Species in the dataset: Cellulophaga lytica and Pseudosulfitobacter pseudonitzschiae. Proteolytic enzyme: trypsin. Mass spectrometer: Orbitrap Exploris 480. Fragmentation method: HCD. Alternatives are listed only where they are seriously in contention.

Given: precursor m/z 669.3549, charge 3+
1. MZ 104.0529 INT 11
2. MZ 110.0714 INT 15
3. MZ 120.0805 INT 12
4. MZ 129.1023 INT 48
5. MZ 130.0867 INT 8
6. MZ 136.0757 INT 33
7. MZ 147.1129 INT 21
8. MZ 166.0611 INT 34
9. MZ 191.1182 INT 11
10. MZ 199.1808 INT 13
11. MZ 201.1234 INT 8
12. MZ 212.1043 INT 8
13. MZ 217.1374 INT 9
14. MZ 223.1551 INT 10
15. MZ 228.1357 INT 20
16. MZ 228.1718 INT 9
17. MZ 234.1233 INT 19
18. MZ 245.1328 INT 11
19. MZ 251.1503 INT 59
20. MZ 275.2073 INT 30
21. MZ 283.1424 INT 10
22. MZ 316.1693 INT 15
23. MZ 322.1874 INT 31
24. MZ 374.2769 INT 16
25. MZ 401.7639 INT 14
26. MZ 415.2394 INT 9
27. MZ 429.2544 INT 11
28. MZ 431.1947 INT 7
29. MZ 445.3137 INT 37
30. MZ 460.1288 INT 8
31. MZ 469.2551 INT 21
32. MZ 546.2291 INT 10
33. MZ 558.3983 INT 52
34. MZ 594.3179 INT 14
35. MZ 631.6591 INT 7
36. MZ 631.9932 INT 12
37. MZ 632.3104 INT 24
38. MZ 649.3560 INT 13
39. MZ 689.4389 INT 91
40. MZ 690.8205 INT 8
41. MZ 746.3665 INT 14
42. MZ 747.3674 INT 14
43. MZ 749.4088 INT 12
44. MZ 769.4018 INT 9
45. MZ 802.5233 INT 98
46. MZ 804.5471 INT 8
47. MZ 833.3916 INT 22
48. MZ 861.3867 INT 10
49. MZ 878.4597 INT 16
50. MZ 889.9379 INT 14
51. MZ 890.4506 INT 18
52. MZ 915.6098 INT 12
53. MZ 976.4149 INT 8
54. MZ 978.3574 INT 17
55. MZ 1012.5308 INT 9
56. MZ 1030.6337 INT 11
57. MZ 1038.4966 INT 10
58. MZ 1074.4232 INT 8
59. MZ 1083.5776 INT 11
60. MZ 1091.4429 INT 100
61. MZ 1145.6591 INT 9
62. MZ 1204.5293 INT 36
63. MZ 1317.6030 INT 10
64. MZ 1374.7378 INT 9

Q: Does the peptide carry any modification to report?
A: None to report.

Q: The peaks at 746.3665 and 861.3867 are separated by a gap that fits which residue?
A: The gap comes to 115.0202. The residue that fits is aspartate (D), residue mass 115.0269.

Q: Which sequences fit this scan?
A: IHAFYNDDDILMLAVKK
Reliability: confident, 99%
Not ruled out: -

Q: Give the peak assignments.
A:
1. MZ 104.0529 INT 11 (M immonium)
2. MZ 110.0714 INT 15 (H immonium)
3. MZ 120.0805 INT 12 (F immonium)
4. MZ 129.1023 INT 48 (y1-H2O)
5. MZ 130.0867 INT 8 (y1-NH3)
6. MZ 136.0757 INT 33 (Y immonium)
7. MZ 147.1129 INT 21 (y1)
8. MZ 166.0611 INT 34 (?)
9. MZ 191.1182 INT 11 (?)
10. MZ 199.1808 INT 13 (?)
11. MZ 201.1234 INT 8 (?)
12. MZ 212.1043 INT 8 (?)
13. MZ 217.1374 INT 9 (internal-LM-CO)
14. MZ 223.1551 INT 10 (a2)
15. MZ 228.1357 INT 20 (?)
16. MZ 228.1718 INT 9 (internal-VK)
17. MZ 234.1233 INT 19 (?)
18. MZ 245.1328 INT 11 (internal-LM)
19. MZ 251.1503 INT 59 (b2)
20. MZ 275.2073 INT 30 (y2)
21. MZ 283.1424 INT 10 (?)
22. MZ 316.1693 INT 15 (internal-MLA)
23. MZ 322.1874 INT 31 (b3)
24. MZ 374.2769 INT 16 (y3)
25. MZ 401.7639 INT 14 (y7++)
26. MZ 415.2394 INT 9 (internal-MLAV)
27. MZ 429.2544 INT 11 (internal-LMLA)
28. MZ 431.1947 INT 7 (b7++)
29. MZ 445.3137 INT 37 (y4)
30. MZ 460.1288 INT 8 (internal-NDDD)
31. MZ 469.2551 INT 21 (b4)
32. MZ 546.2291 INT 10 (b9++)
33. MZ 558.3983 INT 52 (y5)
34. MZ 594.3179 INT 14 (?)
35. MZ 631.6591 INT 7 (y16+++)
36. MZ 631.9932 INT 12 (y16+++ isotope)
37. MZ 632.3104 INT 24 (?)
38. MZ 649.3560 INT 13 (?)
39. MZ 689.4389 INT 91 (y6)
40. MZ 690.8205 INT 8 (?)
41. MZ 746.3665 INT 14 (b6)
42. MZ 747.3674 INT 14 (?)
43. MZ 749.4088 INT 12 (?)
44. MZ 769.4018 INT 9 (y13++)
45. MZ 802.5233 INT 98 (y7)
46. MZ 804.5471 INT 8 (?)
47. MZ 833.3916 INT 22 (a7)
48. MZ 861.3867 INT 10 (b7)
49. MZ 878.4597 INT 16 (y15++)
50. MZ 889.9379 INT 14 (?)
51. MZ 890.4506 INT 18 (?)
52. MZ 915.6098 INT 12 (y8)
53. MZ 976.4149 INT 8 (b8)
54. MZ 978.3574 INT 17 (?)
55. MZ 1012.5308 INT 9 (?)
56. MZ 1030.6337 INT 11 (y9)
57. MZ 1038.4966 INT 10 (?)
58. MZ 1074.4232 INT 8 (b9-NH3)
59. MZ 1083.5776 INT 11 (?)
60. MZ 1091.4429 INT 100 (b9)
61. MZ 1145.6591 INT 9 (y10)
62. MZ 1204.5293 INT 36 (b10)
63. MZ 1317.6030 INT 10 (b11)
64. MZ 1374.7378 INT 9 (y12)